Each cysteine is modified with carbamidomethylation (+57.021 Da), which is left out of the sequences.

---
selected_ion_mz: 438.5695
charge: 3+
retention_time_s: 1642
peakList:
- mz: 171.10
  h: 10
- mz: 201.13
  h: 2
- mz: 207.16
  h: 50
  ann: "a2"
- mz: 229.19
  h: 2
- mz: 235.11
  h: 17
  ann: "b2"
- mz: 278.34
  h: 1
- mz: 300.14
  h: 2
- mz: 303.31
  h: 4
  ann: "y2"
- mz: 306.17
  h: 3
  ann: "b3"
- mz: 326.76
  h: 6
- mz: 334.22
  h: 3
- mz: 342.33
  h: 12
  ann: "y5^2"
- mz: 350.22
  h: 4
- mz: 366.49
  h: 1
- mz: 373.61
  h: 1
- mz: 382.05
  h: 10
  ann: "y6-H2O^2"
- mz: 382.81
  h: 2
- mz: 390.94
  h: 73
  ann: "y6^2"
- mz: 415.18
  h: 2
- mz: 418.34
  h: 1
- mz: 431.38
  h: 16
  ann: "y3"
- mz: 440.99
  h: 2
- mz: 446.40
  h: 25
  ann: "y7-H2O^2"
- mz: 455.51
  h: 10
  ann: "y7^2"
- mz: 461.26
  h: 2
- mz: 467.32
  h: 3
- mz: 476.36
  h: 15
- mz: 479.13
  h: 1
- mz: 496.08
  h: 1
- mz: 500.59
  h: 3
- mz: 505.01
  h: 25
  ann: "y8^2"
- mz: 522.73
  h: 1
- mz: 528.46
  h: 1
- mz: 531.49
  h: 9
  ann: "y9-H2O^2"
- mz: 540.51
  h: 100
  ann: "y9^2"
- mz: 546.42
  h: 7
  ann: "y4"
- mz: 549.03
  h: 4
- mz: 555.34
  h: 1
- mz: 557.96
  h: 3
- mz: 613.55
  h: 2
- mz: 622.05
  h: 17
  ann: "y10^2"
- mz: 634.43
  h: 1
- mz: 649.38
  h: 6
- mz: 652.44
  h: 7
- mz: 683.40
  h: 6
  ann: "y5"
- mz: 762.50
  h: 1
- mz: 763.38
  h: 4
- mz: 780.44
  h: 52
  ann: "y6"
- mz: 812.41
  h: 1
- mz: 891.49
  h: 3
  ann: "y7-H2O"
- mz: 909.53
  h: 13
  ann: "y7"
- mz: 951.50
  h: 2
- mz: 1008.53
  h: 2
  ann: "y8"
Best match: AYAVEPHDKRK - 99%
Molecular formula: C58H92N18O17
Backbone bonds with an ion: 9 of 10
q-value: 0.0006
Source protein: Troponin I, cardiac muscle (TNNI3, A0ABM5EI20)
Location: 62-72
Taxon: Pogona vitticeps
Observed mass: 1312.687 Da

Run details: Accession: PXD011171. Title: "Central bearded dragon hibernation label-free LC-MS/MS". The biological source of the sample is Pogona vitticeps. Tissue homogenized in RIPA buffer with protease inhibitors, trypsin digestion, nanoLC C18 60 min gradient, Orbitrap Fusion Lumos positive DDA, HCD with ion-trap MS2, label-free quantification, Mascot search. The protein sample was treated with trypsin for digestion. Spectra were acquired on Orbitrap Fusion Lumos. Low-resolution MS/MS; allow 0.5 m/z on fragment masses.